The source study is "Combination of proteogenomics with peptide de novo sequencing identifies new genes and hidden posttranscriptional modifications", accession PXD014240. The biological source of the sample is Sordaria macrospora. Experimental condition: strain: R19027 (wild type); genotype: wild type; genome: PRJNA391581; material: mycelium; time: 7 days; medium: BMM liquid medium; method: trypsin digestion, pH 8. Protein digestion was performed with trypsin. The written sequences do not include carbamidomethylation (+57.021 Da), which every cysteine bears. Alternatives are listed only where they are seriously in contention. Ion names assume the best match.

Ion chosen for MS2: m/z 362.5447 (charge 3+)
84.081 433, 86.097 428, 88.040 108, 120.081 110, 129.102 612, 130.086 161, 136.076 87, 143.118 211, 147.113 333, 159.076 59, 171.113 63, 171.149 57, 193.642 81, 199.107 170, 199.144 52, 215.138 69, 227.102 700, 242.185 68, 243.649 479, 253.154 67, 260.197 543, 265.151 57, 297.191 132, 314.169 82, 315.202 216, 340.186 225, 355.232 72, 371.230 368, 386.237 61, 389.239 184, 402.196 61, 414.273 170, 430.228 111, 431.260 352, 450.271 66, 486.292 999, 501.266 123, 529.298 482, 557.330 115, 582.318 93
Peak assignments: y1 (147.113), y2 (260.197), y3 (389.239), y4 (486.292), y4^2 (243.649), y5 (557.330), b3 (315.202), b4 (414.273), b5 (529.298), b5^2 (265.151), y1-H2O (129.102), y1-NH3 (130.086), y2-H2O (242.185), y3-H2O (371.230), b2-NH3 (199.107), b3-H2O (297.191), b6-H2O (582.318), internal-VV-CO (171.149), internal-VV (199.144), internal-PE (227.102), internal-VVD (314.169), internal-PEI (340.186), immonium K-NH3 (84.081), immonium L/I (86.097), immonium D (88.040)
ID: SKVVDAPEIK
Confidence: 0.99
Modifications: none; Elemental formula: C48H84N12O16; Bonds covered: 7 of 9; Protein's organism: Sordaria macrospora; Order not shown by the fragments: S1-V3